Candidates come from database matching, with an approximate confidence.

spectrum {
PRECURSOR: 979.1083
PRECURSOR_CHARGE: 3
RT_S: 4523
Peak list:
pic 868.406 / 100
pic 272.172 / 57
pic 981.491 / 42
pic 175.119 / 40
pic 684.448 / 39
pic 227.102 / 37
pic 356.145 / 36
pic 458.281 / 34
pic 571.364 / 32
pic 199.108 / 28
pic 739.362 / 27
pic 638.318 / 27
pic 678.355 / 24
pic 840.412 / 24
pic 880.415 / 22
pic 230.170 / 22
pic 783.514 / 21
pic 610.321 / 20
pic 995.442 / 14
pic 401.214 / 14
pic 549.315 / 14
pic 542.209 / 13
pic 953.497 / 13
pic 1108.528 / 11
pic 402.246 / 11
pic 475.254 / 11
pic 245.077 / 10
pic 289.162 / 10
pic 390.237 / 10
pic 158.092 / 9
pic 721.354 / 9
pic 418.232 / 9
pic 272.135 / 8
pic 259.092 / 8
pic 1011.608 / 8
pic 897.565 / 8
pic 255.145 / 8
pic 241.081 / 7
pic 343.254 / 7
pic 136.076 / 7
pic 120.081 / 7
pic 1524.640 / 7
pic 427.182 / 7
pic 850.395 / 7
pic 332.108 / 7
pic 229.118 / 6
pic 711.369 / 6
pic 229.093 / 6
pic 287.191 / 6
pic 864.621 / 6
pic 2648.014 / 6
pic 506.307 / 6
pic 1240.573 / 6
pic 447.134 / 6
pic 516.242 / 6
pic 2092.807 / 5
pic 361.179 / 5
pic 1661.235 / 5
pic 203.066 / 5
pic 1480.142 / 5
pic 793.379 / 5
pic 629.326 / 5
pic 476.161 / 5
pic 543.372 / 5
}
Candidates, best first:
* [TMT6plex]-GMGYTELPEEADSSMLDSDEFLNR | almost certain
Molecular formula: C121[13C]4H192N29[15N]O47S2 | Monoisotopic mass: 2934.3102 Da | Explained intensity: 69% | Measured neutral mass: 2934.303 Da | Order taken from the database: P8-M15
Fragment matches: 120.081 is imm. F, 136.076 is imm. Y, 158.092 is y1-NH3, 175.119 is y1, 199.108 is int PE-CO, 203.066 is int DS, 227.102 is int PE, 229.118 is int LD, 230.170 is cleaved tag, 241.081 is int EE-H2O, 245.077 is int DE, 259.092 is int EE, 272.135 is y2-NH3, 287.191 is b1, 289.162 is y2, 332.108 is int SDE, 356.145 is int PEE, 390.237 is a2, 402.246 is y3, 418.232 is b2, 427.182 is int PEEA, 447.134 is int DSDE, 475.254 is b3, 542.209 is int PEEAD, 549.315 is y4, 610.321 is a4, 638.318 is b4, 678.355 is y5, 711.369 is a5, 721.354 is b5-H2O, 739.362 is b5, 793.379 is y6, 840.412 is a6, 850.395 is b6-H2O, 868.406 is b6, 880.415 is y7, 953.497 is a7, 981.491 is b7, 995.442 is y8, 1108.528 is y9

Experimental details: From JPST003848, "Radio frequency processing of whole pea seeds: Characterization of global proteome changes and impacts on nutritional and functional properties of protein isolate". Sample origin: Lathyrus oleraceus subsp. oleraceus. Conditions of this sample: material: seed protein isolate. The digest was prepared with trypsin. Note that the data were acquired on Q Exactive with HCD fragmentation.